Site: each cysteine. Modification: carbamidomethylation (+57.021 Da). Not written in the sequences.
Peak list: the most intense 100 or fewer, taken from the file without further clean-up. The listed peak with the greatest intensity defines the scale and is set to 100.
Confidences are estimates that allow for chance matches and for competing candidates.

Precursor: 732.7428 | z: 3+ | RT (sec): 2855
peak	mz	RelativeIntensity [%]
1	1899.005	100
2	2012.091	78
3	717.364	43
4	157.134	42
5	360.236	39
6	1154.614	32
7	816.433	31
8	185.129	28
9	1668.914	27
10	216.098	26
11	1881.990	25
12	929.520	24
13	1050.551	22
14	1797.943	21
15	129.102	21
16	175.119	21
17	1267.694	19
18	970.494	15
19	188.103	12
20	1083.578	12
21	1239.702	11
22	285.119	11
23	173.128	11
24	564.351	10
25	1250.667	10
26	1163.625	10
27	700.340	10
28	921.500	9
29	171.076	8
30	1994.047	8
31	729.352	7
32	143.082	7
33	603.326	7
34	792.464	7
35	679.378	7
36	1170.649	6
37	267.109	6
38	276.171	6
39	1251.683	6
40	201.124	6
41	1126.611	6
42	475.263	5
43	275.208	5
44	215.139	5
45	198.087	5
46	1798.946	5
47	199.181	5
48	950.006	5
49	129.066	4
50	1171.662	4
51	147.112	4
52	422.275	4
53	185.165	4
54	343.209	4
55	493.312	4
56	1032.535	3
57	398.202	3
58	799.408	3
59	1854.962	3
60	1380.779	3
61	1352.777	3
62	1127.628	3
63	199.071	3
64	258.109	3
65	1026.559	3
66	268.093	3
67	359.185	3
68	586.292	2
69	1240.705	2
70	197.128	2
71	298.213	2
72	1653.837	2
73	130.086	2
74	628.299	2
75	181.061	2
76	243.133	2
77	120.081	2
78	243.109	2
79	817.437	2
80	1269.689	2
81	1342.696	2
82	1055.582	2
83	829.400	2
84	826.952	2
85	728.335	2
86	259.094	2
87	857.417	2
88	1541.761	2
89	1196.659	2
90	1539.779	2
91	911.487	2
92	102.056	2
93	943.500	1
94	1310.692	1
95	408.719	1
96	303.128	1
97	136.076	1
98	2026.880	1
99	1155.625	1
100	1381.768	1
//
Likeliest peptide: ALITEGLRGDGAILVNQDGKR, 0.99
Modifications: none
Calculated mass: 2195.2022 Da
Mass error: +2.0 ppm
Bonds covered: 15 of 20
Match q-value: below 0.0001
Identified fragments: {"175.119": "y1", "360.236": "y3", "475.263": "y4", "603.326": "y5", "717.364": "y6", "359.185": "y6++", "816.433": "y7", "408.719": "y7++", "929.520": "y8", "1170.649": "y11", "1342.696": "y13", "1668.914": "y16", "1797.943": "y17", "1899.005": "y18", "950.006": "y18++", "2012.091": "y19", "185.129": "b2", "298.213": "b3", "1026.559": "b10", "1083.578": "b11", "1154.614": "b12", "1267.694": "b13", "1380.779": "b14", "343.209": "y3-NH3", "586.292": "y5-NH3", "700.340": "y6-NH3", "799.408": "y7-NH3", "1881.990": "y18-NH3", "1250.667": "b13-NH3", "157.134": "a2", "1055.582": "a11", "1239.702": "a13", "129.066": "int(GA)", "197.128": "int(IT-H2O)", "215.139": "int(IT)", "243.109": "int(NQ)", "102.056": "immonium E", "817.437": "y7 iso1", "1155.625": "b12 iso1", "1171.662": "y11 iso1", "1240.705": "a13 iso1", "1798.946": "y17 iso1"}

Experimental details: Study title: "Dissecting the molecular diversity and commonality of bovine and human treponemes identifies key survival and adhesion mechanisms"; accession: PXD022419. Sample details: material: cell pellet. The digestion used trypsin. Source instrument: Q Exactive.